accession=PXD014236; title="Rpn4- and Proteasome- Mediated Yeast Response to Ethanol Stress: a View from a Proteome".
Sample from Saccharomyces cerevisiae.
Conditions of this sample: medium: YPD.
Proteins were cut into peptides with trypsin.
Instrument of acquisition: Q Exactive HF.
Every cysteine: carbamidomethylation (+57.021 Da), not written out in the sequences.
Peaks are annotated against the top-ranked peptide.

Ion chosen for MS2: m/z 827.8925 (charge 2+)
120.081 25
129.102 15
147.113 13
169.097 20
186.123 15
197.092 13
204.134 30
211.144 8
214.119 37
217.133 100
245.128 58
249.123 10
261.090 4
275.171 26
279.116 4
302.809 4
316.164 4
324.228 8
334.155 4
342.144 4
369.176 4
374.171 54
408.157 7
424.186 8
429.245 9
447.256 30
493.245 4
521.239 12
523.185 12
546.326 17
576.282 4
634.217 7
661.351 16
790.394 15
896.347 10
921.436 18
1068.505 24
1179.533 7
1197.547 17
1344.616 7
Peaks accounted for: 147.113 [y1], 204.134 [y2], 275.171 [y3], 447.256 [y5], 546.326 [y6], 661.351 [y7], 790.394 [y8], 921.436 [y9], 1068.505 [y10], 1197.547 [y11], 1344.616 [y12], 214.119 [b2], 129.102 [y1-H2O], 429.245 [y5-H2O], 1179.533 [y11-H2O], 197.092 [b2-NH3], 186.123 [a2], 217.133 [internal PF-CO], 245.128 [internal PF], 261.090 [internal ME], 279.116 [internal FM], 374.171 [internal PFE], 408.157 [internal EFM], 424.186 [internal FEF], 521.239 [internal PFEF], 523.185 [internal FMED], 120.081 [imm(F)]
Possible identities:
1. VNPFEFMEDVATAGK - almost certain, 99%
PTMs: none
Backbone bonds with an ion: 12 of 14
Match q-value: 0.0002
Protein: Ribonucleoside-diphosphate reductase small chain 2 (RNR4, P49723)
Protein's organism: Saccharomyces cerevisiae
Order not fixed by the main ion series: V1-N2, A11-T12